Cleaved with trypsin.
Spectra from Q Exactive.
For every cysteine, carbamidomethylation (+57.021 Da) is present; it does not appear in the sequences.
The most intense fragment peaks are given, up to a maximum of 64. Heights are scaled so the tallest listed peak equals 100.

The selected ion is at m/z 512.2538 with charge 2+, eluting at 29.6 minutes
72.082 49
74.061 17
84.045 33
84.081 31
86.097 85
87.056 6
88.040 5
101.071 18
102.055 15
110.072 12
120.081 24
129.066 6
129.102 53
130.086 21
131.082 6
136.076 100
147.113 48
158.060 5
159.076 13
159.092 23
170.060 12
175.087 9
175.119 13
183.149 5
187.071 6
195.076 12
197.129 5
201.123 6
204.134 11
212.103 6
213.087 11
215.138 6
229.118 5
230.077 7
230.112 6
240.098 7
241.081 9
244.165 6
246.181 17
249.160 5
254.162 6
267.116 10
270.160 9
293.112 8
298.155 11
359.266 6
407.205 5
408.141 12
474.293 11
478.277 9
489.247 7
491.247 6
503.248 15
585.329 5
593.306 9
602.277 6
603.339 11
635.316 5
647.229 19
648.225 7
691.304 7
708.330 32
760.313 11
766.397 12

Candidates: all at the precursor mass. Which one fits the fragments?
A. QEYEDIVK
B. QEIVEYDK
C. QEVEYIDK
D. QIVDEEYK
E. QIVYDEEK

Pick A, QEYEDIVK. Matched fragment ions of the b and y series: 6 for A, 2 for B, 2 for C, 1 for D and 1 for E.

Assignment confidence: almost certain
Labelled peaks: imm V 72.082, imm E-18 84.045, imm K-17 84.081, imm L/I 86.097, imm D 88.040, a1 101.071, imm E 102.055, y1-18 129.102, y1-17 130.086, imm Y 136.076, y1 147.113, DI-28 internal 201.123, DI internal 229.118, a2 230.112, b2-18 240.098, b2-17 241.081, y2 246.181, EY internal 293.112, y3 359.266, YED internal 408.141, y4 474.293, precursor-18^2+ 503.248, y5-18 585.329, y5 603.339, b5-18 647.229, b6-18 760.313, y6 766.397